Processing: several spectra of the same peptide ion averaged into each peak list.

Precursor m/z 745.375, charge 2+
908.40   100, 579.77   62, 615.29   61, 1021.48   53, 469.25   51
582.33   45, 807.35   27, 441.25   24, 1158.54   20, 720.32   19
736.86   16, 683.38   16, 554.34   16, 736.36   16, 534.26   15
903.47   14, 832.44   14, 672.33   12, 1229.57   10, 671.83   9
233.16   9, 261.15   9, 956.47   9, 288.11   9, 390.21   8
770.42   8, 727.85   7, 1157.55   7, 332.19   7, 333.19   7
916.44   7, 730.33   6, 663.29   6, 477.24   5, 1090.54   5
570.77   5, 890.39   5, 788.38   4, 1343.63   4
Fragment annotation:
* 233.16 = a(2)
* 261.15 = b(2)
* 332.19 = b(3)
* 333.19 = y(2)
* 390.21 = y(3)
* 441.25 = a(4)
* 469.25 = b(4)
* 477.24 = y(4)
* 534.26 = y(5)
* 554.34 = a(5)
* 570.77 = y(11)-18^2+
* 579.77 = y(11)^2+
* 582.33 = b(5)
* 615.29 = y(12)^2+
* 663.29 = y(6)
* 671.83 = y(13)^2+
* 672.33 = y(13)^2+ iso1
* 683.38 = b(6)
* 720.32 = y(7)
* 736.36 = prec-18^2+
* 736.86 = prec-17^2+
* 807.35 = y(8)
* 890.39 = y(9)-18
* 908.40 = y(9)
* 956.47 = b(9)
* 1021.48 = y(10)
* 1157.55 = b(12)
* 1158.54 = y(11)
* 1229.57 = y(12)
* 1343.63 = b(13)
Putative peptide: FLAHITSGEGSGWK [99%]
Mods: none
Formula: C68H100N18O20
Backbone bonds with an ion: 13 of 13
Order not shown by the fragments: none

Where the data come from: organism=Zea mays. Note that fragmentation was by CID.